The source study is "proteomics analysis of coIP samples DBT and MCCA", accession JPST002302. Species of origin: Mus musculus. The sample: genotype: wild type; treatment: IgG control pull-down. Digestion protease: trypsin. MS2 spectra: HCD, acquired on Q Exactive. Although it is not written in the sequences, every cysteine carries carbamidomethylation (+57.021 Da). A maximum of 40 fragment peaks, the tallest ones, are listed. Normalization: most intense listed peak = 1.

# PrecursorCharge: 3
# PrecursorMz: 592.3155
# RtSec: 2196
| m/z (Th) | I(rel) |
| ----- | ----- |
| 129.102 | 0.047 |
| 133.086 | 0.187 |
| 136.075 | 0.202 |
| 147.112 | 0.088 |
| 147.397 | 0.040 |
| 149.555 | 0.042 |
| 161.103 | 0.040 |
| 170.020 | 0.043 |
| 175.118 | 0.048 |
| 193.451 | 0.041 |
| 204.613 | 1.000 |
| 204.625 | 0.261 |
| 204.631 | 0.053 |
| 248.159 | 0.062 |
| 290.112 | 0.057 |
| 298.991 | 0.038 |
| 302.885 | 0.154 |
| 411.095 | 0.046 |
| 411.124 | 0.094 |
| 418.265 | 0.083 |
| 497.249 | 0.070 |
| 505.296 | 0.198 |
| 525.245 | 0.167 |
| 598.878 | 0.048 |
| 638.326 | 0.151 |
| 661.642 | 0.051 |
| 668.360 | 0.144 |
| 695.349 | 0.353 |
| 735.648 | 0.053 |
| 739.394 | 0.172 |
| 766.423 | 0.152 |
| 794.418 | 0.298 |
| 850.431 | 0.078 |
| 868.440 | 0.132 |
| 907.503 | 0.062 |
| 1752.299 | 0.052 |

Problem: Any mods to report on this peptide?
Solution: Yes. To be listed: cyclisation to pyroglutamate on the N-terminus.

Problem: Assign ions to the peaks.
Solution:
- y1, 147.112
- y2, 248.159
- y4, 418.265
- y5, 505.296
- y6, 668.360
- y7, 739.394
- y8, 868.440
- b4, 525.245
- b5, 638.326
- b6, 695.349
- b7, 794.418
- b8, 907.503
- y1-H2O, 129.102
- y8-H2O, 850.431
- a4, 497.249
- a7, 766.423
- immonium Y, 136.075

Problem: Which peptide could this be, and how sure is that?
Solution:
- [-17.0265]-QLYHLGVIEAYSGLTK (0.99)

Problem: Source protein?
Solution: ATP-dependent RNA helicase A (Dhx9, O70133), residues 251 to 266.

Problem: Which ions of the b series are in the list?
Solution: b4, b5, b6, b7 and b8.

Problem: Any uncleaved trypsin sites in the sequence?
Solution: Zero.

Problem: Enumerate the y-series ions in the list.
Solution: y1, y2, y4, y5, y6, y7 and y8.